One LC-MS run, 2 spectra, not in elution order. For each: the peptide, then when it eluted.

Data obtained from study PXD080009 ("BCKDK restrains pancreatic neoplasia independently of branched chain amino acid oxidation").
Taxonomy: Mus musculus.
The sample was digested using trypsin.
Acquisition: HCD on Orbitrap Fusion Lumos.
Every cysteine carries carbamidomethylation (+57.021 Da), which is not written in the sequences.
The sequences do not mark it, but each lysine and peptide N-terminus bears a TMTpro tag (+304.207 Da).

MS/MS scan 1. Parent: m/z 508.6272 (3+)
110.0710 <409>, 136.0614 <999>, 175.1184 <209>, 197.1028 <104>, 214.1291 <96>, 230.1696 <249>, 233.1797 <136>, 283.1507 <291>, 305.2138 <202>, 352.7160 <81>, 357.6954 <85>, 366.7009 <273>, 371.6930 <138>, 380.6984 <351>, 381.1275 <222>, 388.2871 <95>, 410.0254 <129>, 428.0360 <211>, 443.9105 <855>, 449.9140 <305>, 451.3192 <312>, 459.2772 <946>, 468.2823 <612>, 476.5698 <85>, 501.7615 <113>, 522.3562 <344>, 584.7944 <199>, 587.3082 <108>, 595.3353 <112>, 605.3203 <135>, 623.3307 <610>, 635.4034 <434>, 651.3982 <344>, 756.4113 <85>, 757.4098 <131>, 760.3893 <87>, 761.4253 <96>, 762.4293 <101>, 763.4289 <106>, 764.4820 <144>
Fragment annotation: y1 = 451.3192, y2 = 522.3562, y3 = 651.3982, y4 = 764.4820, b4 = 623.3307, b5 = 760.3893, b5(2+) = 380.6984, b7(2+) = 501.7615, b4-H2O = 605.3203, b5-H2O(2+) = 371.6930, a4 = 595.3353, H immonium = 110.0710, intact tag = 305.2138
Likeliest peptide: SSGSHLEAK
Chance of being right: 99%
RT (min): 40.5

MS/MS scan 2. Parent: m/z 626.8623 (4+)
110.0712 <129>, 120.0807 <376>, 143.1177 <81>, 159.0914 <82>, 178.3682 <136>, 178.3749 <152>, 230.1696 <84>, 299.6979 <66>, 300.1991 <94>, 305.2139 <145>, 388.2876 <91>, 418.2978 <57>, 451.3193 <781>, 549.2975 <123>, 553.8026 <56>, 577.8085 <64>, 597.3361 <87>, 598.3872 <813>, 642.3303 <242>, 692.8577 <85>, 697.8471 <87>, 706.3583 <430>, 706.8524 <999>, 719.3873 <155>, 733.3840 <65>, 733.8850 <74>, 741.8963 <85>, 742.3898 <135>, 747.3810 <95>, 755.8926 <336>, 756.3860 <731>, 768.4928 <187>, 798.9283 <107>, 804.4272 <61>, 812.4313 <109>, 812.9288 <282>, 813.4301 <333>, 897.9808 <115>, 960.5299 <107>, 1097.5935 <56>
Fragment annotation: y1 = 451.3193, y2 = 598.3872, y2(2+) = 299.6979, y4 = 768.4928, b4 = 719.3873, b7 = 960.5299, b8 = 1097.5935, b8(2+) = 549.2975, b9(2+) = 577.8085, b11(2+) = 706.3583, b12(2+) = 755.8926, b13(2+) = 812.4313, b11-NH3(2+) = 697.8471, b12-NH3(2+) = 747.3810, H immonium = 110.0712, F immonium = 120.0807, intact tag = 305.2139
Likeliest peptide: VEADLAGHGQEVLIGLFK
Chance of being right: 99%
RT (min): 168.2